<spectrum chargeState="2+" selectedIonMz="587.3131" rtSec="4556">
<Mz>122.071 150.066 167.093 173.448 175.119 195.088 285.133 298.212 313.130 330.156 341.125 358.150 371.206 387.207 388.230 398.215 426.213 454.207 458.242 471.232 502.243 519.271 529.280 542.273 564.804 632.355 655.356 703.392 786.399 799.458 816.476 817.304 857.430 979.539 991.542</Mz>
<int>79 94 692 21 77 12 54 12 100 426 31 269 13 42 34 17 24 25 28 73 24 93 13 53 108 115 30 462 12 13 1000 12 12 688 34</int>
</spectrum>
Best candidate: H[+57.0215]YIAIMAAAR [leaning]; alternatively [+57.0215]-HYIAIMAAAR [doubtful]
Precursor neutral mass: 1172.612 Da
Labelled peaks, taking the likeliest candidate:
- 175.119: y1
- 388.230: y4
- 519.271: y5
- 632.355: y6
- 703.392: y7
- 816.476: y8
- 979.539: y9
- 358.150: b2
- 471.232: b3
- 542.273: b4
- 655.356: b5
- 786.399: b6
- 857.430: b7
- 371.206: y4-NH3
- 502.243: y5-NH3
- 167.093: a1
- 330.156: a2
- 298.212: internal IAI
- 387.207: internal AIMA

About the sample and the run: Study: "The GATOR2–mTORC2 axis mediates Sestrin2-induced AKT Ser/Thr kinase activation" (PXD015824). In terms of species, the sample is from Homo sapiens. Sample details: strain: HepG2; material: cell lysate; extract: anti-Flag pull-down; time: 24 h after adenovirus. The digest was prepared with trypsin. Instrument and fragmentation method: Orbitrap Fusion, HCD.